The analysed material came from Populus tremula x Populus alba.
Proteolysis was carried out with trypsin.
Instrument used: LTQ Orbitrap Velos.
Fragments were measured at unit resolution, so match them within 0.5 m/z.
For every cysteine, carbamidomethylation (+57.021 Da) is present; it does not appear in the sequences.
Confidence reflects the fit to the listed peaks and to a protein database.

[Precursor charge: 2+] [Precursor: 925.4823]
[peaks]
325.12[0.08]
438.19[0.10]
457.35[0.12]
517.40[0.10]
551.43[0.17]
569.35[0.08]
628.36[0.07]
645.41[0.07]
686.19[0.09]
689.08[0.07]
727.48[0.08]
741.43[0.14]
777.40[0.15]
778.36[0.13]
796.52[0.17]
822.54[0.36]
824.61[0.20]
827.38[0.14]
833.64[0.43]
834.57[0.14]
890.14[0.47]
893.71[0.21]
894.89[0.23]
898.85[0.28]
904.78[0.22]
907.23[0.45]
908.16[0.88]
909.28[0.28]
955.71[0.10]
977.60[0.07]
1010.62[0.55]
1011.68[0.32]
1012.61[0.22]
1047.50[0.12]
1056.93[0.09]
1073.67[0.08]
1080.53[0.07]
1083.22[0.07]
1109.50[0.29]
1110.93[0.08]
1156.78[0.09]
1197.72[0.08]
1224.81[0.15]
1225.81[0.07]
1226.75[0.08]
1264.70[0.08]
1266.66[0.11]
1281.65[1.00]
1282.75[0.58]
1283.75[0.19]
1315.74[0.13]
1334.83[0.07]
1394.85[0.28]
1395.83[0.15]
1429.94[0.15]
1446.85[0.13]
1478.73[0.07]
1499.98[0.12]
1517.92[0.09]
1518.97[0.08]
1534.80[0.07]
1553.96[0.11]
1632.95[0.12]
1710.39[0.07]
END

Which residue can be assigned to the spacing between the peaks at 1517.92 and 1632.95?
gap=115.03; residue=aspartate (D); residue mass=115.03

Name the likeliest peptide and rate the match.
- AIIGTIGDVDSYQLADAK - almost certain, 99%

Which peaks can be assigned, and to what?
b5-H2O+ 438.19
y5+ 517.40
b6-H2O+ 551.43
b6+ 569.35
y6-NH3+ 628.36
y6+ 645.41
y13-H2O++ 689.08
b8+ 741.43
b9-H2O+ 822.54
y16-H2O++ 824.61
y16++ 833.64
y17++ 890.14
b10+ 955.71
y9+ 1010.62
y9+ isotope 1011.68
y10+ 1109.50
y11+ 1224.81
y11+ isotope 1225.81
y12-NH3+ 1264.70
y12+ 1281.65
y12+ isotope 1282.75
b13-H2O+ 1315.74
y13+ 1394.85
y13+ isotope 1395.83
b14-NH3+ 1429.94
b14+ 1446.85
y14-NH3+ 1478.73
b15-H2O+ 1499.98
b15+ 1517.92
b15+ isotope 1518.97
y15-H2O+ 1534.80
b16+ 1632.95

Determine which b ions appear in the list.
b6, b8, b10, b14, b15 and b16.

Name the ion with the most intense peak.
The ion at m/z 1281.65 is y12+, corresponding to the last 12 residues (GDVDSYQLADAK), charge 1+.

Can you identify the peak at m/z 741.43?
The ion observed at m/z 741.43 is b8+. It represents the first 8 residues (AIIGTIGD), charge 1+.